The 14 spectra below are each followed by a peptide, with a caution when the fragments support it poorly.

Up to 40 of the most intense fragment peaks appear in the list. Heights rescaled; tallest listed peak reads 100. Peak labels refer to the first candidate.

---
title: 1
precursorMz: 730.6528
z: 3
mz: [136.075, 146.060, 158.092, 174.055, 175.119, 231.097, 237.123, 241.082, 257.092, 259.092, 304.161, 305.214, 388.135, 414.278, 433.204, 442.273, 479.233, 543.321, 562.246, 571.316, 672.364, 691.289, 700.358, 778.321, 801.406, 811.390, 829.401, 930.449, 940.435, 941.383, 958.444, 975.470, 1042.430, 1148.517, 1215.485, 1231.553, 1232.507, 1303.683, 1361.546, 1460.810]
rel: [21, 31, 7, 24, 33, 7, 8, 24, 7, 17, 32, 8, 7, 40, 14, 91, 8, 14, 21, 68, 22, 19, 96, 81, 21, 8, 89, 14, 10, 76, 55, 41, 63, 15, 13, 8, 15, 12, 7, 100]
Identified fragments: {"700.36": "b3", "442.27": "b1", "829.40": "b4", "778.32": "y6", "941.38": "y7", "571.32": "b2", "1042.43": "y8", "958.44": "b5", "414.28": "a1", "175.12": "y1", "304.16": "y2", "241.08": "int EE-18", "672.36": "a3", "136.08": "immonium Y", "801.41": "a4", "562.25": "y4", "691.29": "y5", "259.09": "int EE", "1148.52": "b6", "1232.51": "y9", "433.20": "y3", "930.45": "a5", "543.32": "a2", "1215.49": "y9-17", "940.44": "b5-18", "1231.55": "b7-18", "305.21": "tag ion", "811.39": "b4-18", "388.14": "int EEE", "158.09": "y1-17", "231.10": "int EE-28", "1361.55": "y10"}
Best match: (tmtpro)-HEEEEW(kyn)TYSEEEER (very likely, 90%)

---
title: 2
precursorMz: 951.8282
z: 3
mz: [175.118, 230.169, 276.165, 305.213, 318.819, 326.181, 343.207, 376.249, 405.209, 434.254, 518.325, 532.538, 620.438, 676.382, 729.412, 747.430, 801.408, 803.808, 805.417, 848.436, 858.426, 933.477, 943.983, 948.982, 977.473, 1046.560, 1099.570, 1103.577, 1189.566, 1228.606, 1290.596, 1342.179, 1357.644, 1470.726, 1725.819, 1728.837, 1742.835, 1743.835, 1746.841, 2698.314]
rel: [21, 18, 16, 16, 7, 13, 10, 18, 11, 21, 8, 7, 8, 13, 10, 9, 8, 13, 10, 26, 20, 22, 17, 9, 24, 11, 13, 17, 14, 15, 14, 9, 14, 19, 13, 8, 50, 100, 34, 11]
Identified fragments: {"848.44": "y7", "977.47": "y8", "175.12": "y1", "376.25": "b1", "305.21": "tag ion", "1189.57": "y10", "1290.60": "y11", "326.18": "y3-17", "729.41": "b5-18", "343.21": "y3", "747.43": "b5", "518.33": "b3"}
Best match: (tmtpro)-AAATQPDGK(tmtpro)DTPDEPW(kyn)AFPAR (long shot, 35%); alternatively something unlisted (likely, 65%)

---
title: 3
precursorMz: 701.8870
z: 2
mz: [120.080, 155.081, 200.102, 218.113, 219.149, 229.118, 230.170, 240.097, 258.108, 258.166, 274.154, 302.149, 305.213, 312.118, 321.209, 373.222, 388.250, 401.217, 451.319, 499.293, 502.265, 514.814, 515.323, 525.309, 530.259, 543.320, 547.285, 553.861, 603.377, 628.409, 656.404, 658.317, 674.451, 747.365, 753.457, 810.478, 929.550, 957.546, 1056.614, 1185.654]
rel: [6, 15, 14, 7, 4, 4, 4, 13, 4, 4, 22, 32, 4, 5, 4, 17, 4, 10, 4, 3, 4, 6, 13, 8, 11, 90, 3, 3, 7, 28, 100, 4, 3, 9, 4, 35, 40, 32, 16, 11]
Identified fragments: {"656.40": "b3", "543.32": "b2", "929.55": "a6", "810.48": "b5", "302.15": "int PGF", "957.55": "b6", "628.41": "a3", "1056.61": "b7", "155.08": "int PG", "200.10": "y2-18", "515.32": "a2", "240.10": "int EQ-18", "1185.65": "b8", "530.26": "int PGFVE", "401.22": "int PGFV", "747.37": "y7", "525.31": "b2-18", "218.11": "y2", "120.08": "immonium F", "753.46": "b4", "658.32": "int PGFVEQ", "305.21": "tag ion", "258.11": "int EQ", "229.12": "int VE"}
Best match: (tmtpro)-THLPGFVEQA (near certain, 99%)

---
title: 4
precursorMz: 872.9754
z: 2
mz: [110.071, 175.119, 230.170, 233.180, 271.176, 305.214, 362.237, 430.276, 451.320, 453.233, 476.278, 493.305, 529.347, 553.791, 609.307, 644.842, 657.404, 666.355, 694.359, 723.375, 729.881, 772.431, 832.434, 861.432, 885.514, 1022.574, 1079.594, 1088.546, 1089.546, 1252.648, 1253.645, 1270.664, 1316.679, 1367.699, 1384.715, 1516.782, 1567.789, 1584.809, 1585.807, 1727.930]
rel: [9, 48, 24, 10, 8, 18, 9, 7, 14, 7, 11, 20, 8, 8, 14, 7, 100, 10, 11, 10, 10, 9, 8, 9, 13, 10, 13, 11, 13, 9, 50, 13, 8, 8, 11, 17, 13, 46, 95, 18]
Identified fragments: {"657.40": "y6", "175.12": "y1", "305.21": "tag ion", "1079.59": "y10", "885.51": "y8", "1089.55": "b7+i", "476.28": "b2", "1088.55": "b7", "723.38": "b4", "1022.57": "y9", "666.36": "b3", "110.07": "immonium H", "772.43": "y7", "362.24": "b1", "1252.65": "y11-17", "529.35": "y5", "271.18": "y2-17", "430.28": "y4"}
Best match: (tmtpro)-GNW(kyn)GHLDQVAALR (very likely, 90%)

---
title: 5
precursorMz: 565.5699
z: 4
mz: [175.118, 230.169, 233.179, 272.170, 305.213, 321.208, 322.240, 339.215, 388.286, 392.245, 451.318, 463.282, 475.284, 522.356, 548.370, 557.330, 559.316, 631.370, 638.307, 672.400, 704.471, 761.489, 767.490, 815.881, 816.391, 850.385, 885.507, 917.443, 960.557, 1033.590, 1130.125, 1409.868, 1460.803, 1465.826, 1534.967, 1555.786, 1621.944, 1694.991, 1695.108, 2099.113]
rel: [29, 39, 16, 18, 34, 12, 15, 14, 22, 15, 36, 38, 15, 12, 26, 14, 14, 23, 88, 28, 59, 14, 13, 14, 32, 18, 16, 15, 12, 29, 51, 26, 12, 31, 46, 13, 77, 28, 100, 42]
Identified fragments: {"638.31": "b2", "1621.94": "y9", "704.47": "y3", "1130.13": "parent^2", "305.21": "tag ion", "175.12": "y1", "1409.87": "y7", "272.17": "y2", "850.39": "b4", "1555.79": "b8"}
Best match: (tmtpro)-W(diox)DPDK(tmtpro)TGDK(tmtpro)PR (very likely, 90%)

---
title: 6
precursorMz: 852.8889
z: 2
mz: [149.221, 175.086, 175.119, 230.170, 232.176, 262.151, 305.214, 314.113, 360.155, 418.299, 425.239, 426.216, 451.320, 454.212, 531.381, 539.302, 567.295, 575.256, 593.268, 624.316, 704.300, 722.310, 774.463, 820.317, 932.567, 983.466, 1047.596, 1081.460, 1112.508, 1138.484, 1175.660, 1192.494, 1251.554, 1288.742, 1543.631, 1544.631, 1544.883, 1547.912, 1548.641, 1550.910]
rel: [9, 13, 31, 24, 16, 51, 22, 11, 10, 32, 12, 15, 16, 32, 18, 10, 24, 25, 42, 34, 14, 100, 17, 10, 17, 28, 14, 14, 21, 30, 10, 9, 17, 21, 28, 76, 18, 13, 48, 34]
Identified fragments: {"722.31": "y5", "262.15": "y2", "593.27": "y4", "624.32": "b3", "454.21": "b1", "175.12": "y1", "1138.48": "y9", "983.47": "b6", "575.26": "y4-18", "567.30": "b2", "305.21": "tag ion", "1112.51": "b7", "1251.55": "y10", "426.22": "a1", "704.30": "y5-18", "1081.46": "y8", "539.30": "a2", "360.16": "int PFD", "820.32": "y6-17"}
Best match: [+304.2071]-C[+45.9877]LGPFDEW[+15.9949]ESR (toss-up, 40%); alternatively something unlisted (toss-up, 60%)

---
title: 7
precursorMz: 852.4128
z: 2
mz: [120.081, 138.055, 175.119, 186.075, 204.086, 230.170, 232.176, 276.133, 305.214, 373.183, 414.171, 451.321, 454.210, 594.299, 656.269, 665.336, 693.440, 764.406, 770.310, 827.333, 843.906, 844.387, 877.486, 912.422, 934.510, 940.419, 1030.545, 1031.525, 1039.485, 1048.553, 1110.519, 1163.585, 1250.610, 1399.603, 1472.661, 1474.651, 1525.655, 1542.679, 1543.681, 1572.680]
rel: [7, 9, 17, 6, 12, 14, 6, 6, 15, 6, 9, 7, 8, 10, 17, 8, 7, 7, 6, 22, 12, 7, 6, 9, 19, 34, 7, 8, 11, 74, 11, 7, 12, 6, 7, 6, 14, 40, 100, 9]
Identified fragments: {"1048.55": "y10", "940.42": "b6", "827.33": "b5", "934.51": "y9", "656.27": "b3", "175.12": "y1", "305.21": "tag ion", "1250.61": "y12", "1110.52": "b8", "1039.49": "b7", "594.30": "y5", "912.42": "a6", "1031.53": "y10-17", "665.34": "y6", "454.21": "b1", "764.41": "y7", "120.08": "immonium F", "1163.59": "y11", "1030.55": "y10-18", "373.18": "y3-17", "770.31": "b4", "877.49": "y8", "276.13": "int FQ"}
Best match: [+304.2071]-C[+45.9877]SN[+0.9840]NGLVAGFQSR (very likely, 90%)

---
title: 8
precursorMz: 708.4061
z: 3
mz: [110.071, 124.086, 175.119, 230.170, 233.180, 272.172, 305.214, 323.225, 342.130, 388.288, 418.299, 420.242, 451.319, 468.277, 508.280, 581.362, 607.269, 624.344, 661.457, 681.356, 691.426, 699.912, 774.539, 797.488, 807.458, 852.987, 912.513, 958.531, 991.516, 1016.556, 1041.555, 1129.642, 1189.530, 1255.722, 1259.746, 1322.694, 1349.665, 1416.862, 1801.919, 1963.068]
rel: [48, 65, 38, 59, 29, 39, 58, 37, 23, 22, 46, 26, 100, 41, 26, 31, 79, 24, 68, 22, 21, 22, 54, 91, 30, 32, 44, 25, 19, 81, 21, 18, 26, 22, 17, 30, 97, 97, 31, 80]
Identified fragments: {"451.32": "y1", "1349.67": "b8", "661.46": "y3", "305.21": "tag ion", "774.54": "y4", "420.24": "b1", "342.13": "int PED", "991.52": "b5-17"}
Best match: (tmtpro)-DEW(kyn)LRPEDLPIK(tmtpro) (long shot, 35%); alternatively something unlisted (likely, 65%)

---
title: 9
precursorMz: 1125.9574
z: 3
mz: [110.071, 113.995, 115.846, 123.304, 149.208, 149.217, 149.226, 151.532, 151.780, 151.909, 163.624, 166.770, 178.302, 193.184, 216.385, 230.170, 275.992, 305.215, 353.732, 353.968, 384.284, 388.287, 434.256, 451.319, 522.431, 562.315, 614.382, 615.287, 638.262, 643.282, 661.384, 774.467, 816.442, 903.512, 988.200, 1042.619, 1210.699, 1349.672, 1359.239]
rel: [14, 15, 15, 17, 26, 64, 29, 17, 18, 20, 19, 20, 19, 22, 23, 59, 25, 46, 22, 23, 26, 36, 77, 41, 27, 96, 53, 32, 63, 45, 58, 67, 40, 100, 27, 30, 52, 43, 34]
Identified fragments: {"903.51": "b5", "562.32": "b2", "434.26": "b1", "774.47": "b4", "661.38": "b3", "614.38": "y2", "1210.70": "y8", "305.22": "tag ion", "451.32": "y1", "816.44": "y4", "1042.62": "y6"}
Best match: (tmtpro)-EQVLEPMLN(deam)GTDK(tmtpro)TPALISDYK(tmtpro) (very likely, 90%)

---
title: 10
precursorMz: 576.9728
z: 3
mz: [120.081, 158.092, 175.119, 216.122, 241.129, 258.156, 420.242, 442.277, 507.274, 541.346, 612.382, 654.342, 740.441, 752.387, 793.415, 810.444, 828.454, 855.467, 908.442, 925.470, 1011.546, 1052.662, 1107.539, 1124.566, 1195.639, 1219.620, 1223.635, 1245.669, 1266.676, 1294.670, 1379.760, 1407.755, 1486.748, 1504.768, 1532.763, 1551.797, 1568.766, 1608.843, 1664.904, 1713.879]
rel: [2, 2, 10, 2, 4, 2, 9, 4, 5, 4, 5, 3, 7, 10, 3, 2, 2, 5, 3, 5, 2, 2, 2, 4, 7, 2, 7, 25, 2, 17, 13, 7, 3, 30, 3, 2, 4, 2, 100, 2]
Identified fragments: {"1245.67": "y11-64", "1294.67": "b9", "1379.76": "a10", "175.12": "y1", "420.24": "b1", "1407.76": "b10", "1195.64": "a8", "1223.64": "b8", "740.44": "y7-64", "855.47": "y8-64", "612.38": "y6-64", "507.27": "b2", "925.47": "b5", "442.28": "y4-64", "1124.57": "b7", "541.35": "y5-64", "654.34": "b3", "908.44": "b5-17", "793.42": "b4-17", "1266.68": "a9", "258.16": "y2-64", "120.08": "immonium F", "158.09": "y1-17", "810.44": "b4", "1107.54": "b7-17"}
Best match: (tmtpro)-DSFRDQAVAIM(ox)R (near certain, 99%)

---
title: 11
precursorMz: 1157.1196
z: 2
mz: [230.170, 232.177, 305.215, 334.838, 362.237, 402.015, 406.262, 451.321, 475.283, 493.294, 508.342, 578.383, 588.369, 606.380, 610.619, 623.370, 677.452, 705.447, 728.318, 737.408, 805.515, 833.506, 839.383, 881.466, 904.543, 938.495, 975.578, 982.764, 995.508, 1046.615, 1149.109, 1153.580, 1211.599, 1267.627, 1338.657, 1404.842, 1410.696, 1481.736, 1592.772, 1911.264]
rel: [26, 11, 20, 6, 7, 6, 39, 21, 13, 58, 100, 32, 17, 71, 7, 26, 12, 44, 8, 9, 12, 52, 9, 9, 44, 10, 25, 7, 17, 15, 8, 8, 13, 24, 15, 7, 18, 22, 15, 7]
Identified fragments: {"508.34": "y2", "606.38": "b3", "493.29": "b2", "833.51": "b5", "705.45": "b4", "904.54": "b6", "406.26": "b1", "578.38": "a3", "623.37": "y3", "975.58": "b7", "1267.63": "y12", "451.32": "y1", "305.22": "tag ion", "995.51": "y8", "588.37": "b3-18", "1046.62": "b8", "1338.66": "y13", "475.28": "b2-18", "805.52": "a5", "677.45": "a4", "938.50": "y7", "881.47": "y6", "737.41": "y4", "1153.58": "y10"}
Best match: (tmtpro)-TSIVQAAAGGGTGGGSNN(deam)GK(tmtpro) (near certain, 99%)

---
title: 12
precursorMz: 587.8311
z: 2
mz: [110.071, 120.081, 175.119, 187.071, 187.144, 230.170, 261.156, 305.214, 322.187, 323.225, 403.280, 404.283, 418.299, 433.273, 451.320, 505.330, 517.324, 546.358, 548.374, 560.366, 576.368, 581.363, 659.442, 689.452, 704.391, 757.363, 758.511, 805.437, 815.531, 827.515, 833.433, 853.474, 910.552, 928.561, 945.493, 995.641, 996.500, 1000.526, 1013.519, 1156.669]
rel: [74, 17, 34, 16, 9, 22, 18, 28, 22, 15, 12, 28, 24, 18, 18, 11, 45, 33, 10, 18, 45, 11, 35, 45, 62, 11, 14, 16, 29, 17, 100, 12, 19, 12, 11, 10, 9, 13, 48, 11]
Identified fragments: {"175.12": "y1", "305.21": "tag ion", "418.30": "b1", "322.19": "y2", "120.08": "immonium F", "853.47": "b5", "581.36": "b2", "757.36": "y6"}
Best match: (tmtpro)-LYSQGFR (toss-up, 45%); alternatively something unlisted (toss-up, 55%)

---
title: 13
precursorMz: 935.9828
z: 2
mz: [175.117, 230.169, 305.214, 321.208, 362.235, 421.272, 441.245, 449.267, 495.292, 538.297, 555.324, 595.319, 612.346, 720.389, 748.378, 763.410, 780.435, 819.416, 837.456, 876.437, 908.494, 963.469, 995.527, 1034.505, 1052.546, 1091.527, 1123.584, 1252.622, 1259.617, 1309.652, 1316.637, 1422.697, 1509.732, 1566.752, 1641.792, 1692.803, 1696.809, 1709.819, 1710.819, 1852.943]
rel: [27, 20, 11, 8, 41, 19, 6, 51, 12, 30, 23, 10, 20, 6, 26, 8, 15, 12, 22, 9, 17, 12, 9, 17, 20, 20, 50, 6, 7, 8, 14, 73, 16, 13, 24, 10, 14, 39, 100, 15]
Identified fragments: {"1422.70": "y16", "449.27": "b2", "1123.58": "y13", "362.24": "b1", "538.30": "y5-17", "175.12": "y1", "748.38": "b5", "555.32": "y5", "837.46": "y9", "612.35": "y6", "1052.55": "y12", "1091.53": "b10", "421.27": "a2", "908.49": "y10", "1034.51": "b9", "1509.73": "y17", "780.44": "y8", "1316.64": "b13", "963.47": "b8", "819.42": "b6", "305.21": "tag ion", "595.32": "y6-17", "995.53": "y11", "876.44": "b7", "763.41": "y8-17", "1309.65": "y15", "1259.62": "b12", "441.25": "y4-17", "1252.62": "y14"}
Best match: (tmtpro)-GSP(ox)GEAGSAGPAGPP(ox)GLR (likely, 75%); alternatively something unlisted (long shot, 25%)

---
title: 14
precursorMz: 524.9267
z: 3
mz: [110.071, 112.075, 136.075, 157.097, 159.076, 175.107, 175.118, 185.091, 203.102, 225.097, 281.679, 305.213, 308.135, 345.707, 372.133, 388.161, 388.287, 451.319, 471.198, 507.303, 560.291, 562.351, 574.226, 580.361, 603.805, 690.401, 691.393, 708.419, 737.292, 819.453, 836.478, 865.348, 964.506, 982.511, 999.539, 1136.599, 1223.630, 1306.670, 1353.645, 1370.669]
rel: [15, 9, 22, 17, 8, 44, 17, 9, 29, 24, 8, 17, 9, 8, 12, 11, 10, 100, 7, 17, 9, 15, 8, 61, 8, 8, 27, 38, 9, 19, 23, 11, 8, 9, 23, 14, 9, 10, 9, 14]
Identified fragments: {"451.32": "y1", "580.36": "y2", "175.11": "a2", "708.42": "y3", "203.10": "b2", "691.39": "y3-17", "225.10": "int SH", "836.48": "y4", "999.54": "y5", "136.08": "immonium Y", "819.45": "y4-17", "305.21": "tag ion", "562.35": "y2-18", "110.07": "immonium H", "1370.67": "y8", "1136.60": "y6", "372.13": "int M(ox)SH", "865.35": "b7", "388.16": "int SHY", "1306.67": "y8-64", "560.29": "y6-17^2", "737.29": "b6", "982.51": "y5-17", "1223.63": "y7", "185.09": "b2-18", "1353.65": "y8-17", "603.81": "y7-17^2", "281.68": "y2-18^2", "345.71": "y3-18^2", "574.23": "b5"}
Best match: TTM(ox)SHYQQEK(tmtpro) (very likely, 95%)

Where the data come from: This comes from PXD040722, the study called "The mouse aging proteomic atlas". The sample originates from Mus musculus. The enzyme used for digestion was trypsin. What were the spectra measured on? Orbitrap Fusion Lumos.